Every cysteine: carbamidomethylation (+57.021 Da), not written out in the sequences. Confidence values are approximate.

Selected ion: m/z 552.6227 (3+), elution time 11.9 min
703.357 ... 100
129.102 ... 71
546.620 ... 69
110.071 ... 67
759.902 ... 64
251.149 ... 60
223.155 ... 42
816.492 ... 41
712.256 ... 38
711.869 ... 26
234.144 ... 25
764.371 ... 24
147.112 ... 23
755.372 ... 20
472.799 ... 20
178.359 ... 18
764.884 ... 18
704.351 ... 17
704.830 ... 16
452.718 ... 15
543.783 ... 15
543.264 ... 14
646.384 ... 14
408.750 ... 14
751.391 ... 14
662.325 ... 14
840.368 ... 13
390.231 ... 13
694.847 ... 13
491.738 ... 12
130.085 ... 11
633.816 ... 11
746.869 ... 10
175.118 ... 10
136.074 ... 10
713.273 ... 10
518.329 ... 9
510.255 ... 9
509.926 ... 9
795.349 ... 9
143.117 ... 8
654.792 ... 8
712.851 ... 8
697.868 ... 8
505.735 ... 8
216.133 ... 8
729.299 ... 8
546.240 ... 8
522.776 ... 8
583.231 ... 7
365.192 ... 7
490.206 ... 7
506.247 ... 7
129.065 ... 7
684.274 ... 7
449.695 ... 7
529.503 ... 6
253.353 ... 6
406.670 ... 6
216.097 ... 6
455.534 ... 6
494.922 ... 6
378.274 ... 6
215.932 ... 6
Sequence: HLN[+0.9840]CGEKGIQKGVSK, 80%
Observed mass: 1654.846 Da
Assigned peaks: 110.071 H immonium; 129.102 y1-H2O; 130.085 y1-NH3; 147.112 y1; 216.133 y2-H2O; 223.155 a2; 234.144 y2; 251.149 b2; 390.231 y4; 408.750 y8++; 472.799 y9++; 505.735 b9++; 518.329 y5; 546.620 parent-H2O+++; 583.231 b5; 633.816 b11++; 646.384 y6; 662.325 b12++; 694.847 y13-NH3++; 703.357 y13++; 711.869 b13++; 746.869 b14-NH3++; 751.391 y14-NH3++; 755.372 b14++; 759.902 y14++; 816.492 y8; 840.368 b7

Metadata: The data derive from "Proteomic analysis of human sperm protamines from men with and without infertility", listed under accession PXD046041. The biological source of the sample is Homo sapiens. Conditions of this sample: material: sperm; extract: acid-extracted protamines, gel bands of protamine 1 and 2. Peptides were produced with trypsin as the protease. The measurements were made on Orbitrap Fusion Lumos.